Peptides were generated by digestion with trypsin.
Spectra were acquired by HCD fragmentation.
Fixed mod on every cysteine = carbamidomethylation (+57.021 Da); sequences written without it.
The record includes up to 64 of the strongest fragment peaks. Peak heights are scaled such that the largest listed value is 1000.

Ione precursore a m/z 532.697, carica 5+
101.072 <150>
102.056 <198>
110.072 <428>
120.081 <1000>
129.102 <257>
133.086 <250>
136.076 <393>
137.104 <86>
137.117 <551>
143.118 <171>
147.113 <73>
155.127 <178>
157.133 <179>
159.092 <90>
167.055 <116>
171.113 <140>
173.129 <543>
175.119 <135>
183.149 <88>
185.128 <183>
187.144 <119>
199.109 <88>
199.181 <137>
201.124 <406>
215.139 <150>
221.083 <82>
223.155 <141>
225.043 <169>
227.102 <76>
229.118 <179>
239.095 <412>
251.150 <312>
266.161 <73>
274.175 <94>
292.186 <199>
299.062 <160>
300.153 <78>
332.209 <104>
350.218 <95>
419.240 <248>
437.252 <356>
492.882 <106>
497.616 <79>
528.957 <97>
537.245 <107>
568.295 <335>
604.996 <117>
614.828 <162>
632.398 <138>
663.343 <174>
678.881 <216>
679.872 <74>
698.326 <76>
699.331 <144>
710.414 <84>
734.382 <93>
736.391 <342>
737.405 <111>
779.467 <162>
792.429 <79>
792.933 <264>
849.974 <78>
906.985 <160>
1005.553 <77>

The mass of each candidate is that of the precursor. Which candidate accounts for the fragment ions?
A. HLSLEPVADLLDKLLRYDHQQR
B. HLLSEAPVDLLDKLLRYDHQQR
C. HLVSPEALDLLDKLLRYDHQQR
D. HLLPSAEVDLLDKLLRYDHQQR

C, peptide HLVSPEALDLLDKLLRYDHQQR. b and y ions that find a matching peak: 10 for A, 10 for B, 14 for C and 10 for D.

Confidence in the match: secure
Ions assigned:
imm. Q 101.072
imm. E 102.056
imm. H 110.072
imm. Y 136.076
y1 175.119
a2 223.155
b2 251.150
int ALD 300.153
b3-H2O 332.209
b3 350.218
b4-H2O 419.240
b4 437.252
y12+++ 528.957
y4 568.295
y14+++ 604.996
y9++ 614.828
b6 663.343
y10++ 678.881
b7 734.382
y11++ 736.391
y12++ 792.933
y14++ 906.985